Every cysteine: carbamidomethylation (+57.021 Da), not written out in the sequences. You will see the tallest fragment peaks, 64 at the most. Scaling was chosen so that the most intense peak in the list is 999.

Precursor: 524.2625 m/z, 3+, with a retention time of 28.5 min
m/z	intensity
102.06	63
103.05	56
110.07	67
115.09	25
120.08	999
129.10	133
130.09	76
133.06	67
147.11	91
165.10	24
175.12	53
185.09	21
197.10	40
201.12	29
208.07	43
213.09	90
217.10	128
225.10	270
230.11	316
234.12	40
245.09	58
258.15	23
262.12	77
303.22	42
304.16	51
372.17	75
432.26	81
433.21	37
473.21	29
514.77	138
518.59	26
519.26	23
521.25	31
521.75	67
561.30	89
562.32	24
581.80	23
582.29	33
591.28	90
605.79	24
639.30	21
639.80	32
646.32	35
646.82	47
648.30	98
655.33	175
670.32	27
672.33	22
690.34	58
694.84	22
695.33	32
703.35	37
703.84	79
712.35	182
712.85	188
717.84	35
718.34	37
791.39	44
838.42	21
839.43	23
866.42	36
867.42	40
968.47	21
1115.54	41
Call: FNFRSQTEEERK
Reliability: 99%
Runners-up: n/a
Elemental formula: C67H103N21O23 | Mass error: +7.7 ppm | Explained intensity: 59% | Cleavages seen: 9 of 11 | Protein's organism: Homo sapiens | Neutral mass: 1569.766 Da
Peak annotations: y1 (147.11) | y2 (303.22) | y3 (432.26) | y4 (561.30) | y5 (690.34) | y6 (791.39) | y9++ (581.80) | y10++ (655.33) | y11++ (712.35) | b2 (262.12) | y1-H2O (129.10) | y1-NH3 (130.09) | y5-H2O (672.33) | y10-H2O++ (646.32) | y10-NH3++ (646.82) | y11-H2O++ (703.35) | y11-NH3++ (703.84) | b2-NH3 (245.09) | a2 (234.12) | precursor-NH3+++ (518.59) | int(QT) (230.11) | imm. E (102.06) | imm. F (120.08) | y11++ isotope (712.85)

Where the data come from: Species: Homo sapiens. The sample: method: Q Exactive, LC-MS/MS. Peptides were generated by digestion with trypsin. For these spectra the fragmentation method was HCD.